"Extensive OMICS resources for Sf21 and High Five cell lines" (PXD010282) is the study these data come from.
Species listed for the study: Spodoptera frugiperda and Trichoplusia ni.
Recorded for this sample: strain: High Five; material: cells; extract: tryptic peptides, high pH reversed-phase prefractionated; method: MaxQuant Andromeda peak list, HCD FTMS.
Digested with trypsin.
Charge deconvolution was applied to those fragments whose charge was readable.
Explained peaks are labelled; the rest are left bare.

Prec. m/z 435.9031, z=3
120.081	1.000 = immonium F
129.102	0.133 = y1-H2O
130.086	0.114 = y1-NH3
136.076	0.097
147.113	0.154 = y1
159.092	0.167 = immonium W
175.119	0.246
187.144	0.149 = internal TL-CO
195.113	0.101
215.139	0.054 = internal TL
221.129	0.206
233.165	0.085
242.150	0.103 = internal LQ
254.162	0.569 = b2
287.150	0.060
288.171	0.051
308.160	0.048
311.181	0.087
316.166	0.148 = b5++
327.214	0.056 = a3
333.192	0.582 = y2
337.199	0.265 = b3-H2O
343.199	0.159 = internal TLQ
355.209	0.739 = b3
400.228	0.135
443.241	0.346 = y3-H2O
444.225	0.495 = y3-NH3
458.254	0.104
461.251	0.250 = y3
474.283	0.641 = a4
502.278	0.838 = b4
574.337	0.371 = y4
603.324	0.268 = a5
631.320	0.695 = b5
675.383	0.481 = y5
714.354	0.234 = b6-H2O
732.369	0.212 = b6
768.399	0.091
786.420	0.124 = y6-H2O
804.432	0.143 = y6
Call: RPTFETLQWK (high, 99%)
Share of listed intensity explained: 88% | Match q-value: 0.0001 | Precursor neutral mass: 1304.687 Da | Order taken from the database: R1-P2